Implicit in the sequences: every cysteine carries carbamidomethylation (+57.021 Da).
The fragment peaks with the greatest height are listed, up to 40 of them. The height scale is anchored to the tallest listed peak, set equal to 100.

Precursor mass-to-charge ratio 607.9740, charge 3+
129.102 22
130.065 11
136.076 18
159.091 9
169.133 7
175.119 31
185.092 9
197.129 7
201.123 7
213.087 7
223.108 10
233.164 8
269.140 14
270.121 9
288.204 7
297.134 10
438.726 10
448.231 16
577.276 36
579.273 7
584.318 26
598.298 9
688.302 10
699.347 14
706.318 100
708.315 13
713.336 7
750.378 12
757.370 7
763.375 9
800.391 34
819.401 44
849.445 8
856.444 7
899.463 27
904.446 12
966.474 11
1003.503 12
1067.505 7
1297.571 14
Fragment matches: 706.318 -> y5, 819.401 -> y6, 577.276 -> y4, 175.119 -> y1, 448.231 -> y3, 1297.571 -> y10, 1003.503 -> b9, 966.474 -> y7, 688.302 -> y5-H2O, 185.092 -> int(PS), 856.444 -> b8, 201.123 -> int(SI), 1067.505 -> y8, 197.129 -> b2, 713.336 -> y11^2, 288.204 -> y2, 169.133 -> a2
Proposed peptide: VPSIKDDTFIEECLR
Probability correct: 99%
Modifications: only the fixed ones | Calculated mass: 1820.8979 Da | Precursor mass error: +1.3 ppm | Measured neutral mass: 1820.900 Da

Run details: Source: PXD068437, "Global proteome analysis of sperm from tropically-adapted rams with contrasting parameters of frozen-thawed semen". Species of origin: Ovis aries. Recorded for this sample: strain: hair sheep. The enzyme used for digestion was trypsin. For these measurements the instrument was Q Exactive Plus.